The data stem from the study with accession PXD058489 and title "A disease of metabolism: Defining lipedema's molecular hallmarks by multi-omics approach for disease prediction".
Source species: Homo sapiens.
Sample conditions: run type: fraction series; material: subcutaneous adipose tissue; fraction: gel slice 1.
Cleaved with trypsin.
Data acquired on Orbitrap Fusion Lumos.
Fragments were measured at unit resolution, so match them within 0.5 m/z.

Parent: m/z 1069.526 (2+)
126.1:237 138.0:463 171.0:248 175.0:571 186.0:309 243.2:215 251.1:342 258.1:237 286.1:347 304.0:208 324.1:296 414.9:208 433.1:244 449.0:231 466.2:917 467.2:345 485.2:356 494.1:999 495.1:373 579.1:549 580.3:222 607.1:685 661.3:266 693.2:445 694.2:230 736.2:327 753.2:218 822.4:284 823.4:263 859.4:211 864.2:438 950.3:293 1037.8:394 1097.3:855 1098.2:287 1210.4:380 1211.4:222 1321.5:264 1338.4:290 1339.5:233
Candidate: GLDAHLEQIFQEAHGM[Oxidation]VAR (confidence 90%)
Modified residues: oxidation on M16; Chemical formula: C92H144N28O29S; Intensity explained: 39%; Backbone bonds with an ion: 7 of 18; Source protein: Spectrin beta chain, erythrocytic (SPTB, P11277); Species: Homo sapiens; Observed mass: 2137.037 Da; Stretches of unproven order: G1-L2, A4-H5, I9-A18
Marked peaks:
- 171.0: b2
- 175.0: y1
- 258.1: a3
- 286.1: b3
- 466.2: a5
- 494.1: b5
- 495.1: b5 isotope
- 579.1: a6
- 607.1: b6
- 736.2: b7
- 864.2: b8